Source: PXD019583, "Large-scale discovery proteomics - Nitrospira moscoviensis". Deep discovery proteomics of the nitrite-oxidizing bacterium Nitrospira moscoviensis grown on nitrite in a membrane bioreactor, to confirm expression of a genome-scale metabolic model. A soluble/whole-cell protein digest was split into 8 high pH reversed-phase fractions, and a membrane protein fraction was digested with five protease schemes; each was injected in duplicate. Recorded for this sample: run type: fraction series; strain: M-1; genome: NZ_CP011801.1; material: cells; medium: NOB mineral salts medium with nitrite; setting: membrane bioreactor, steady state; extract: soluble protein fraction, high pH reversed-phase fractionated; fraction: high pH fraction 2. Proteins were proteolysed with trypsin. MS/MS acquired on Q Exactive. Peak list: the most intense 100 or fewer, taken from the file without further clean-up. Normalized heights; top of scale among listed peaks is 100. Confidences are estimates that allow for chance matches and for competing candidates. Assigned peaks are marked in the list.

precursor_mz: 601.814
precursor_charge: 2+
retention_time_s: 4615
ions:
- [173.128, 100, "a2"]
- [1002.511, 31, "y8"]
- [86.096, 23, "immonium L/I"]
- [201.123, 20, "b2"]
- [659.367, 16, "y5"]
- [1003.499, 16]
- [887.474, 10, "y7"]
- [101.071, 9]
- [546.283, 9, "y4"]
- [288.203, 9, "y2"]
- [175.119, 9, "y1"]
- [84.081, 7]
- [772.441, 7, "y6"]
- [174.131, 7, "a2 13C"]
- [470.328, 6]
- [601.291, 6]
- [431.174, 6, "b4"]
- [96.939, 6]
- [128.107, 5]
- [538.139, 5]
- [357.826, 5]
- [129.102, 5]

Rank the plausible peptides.
TVDDIIEELR
Chance of being right: 99%
Next best: nothing close